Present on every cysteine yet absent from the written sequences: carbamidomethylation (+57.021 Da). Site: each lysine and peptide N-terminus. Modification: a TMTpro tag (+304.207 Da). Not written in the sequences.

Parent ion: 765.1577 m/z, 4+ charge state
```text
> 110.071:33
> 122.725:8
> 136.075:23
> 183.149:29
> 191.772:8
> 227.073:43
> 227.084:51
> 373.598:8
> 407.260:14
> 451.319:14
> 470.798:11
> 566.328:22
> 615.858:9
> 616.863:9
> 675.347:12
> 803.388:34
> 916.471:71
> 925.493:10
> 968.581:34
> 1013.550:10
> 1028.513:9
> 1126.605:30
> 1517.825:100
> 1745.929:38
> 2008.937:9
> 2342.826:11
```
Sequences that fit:
1. LIGATAHYVTADLDEGPIIEQEIER (fairly high, 90%)
Modified residues: only the fixed ones | Calculated mass: 3056.5991 Da | Precursor error: +0.9 ppm | Cleavages seen: 8 of 24 | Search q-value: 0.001 | Measured neutral mass: 3056.602 Da
Matched peaks:
110.071  imm(H)
136.075  imm(Y)
566.328  b8^2+
615.858  b9^2+
803.388  y6
916.471  y7
968.581  b7
1126.605  y9
1517.825  b12
1745.929  b14

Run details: Protease used: trypsin. These spectra were measured on Orbitrap Exploris 480. Fragments with a clear isotope pattern were recalculated as singly charged ions.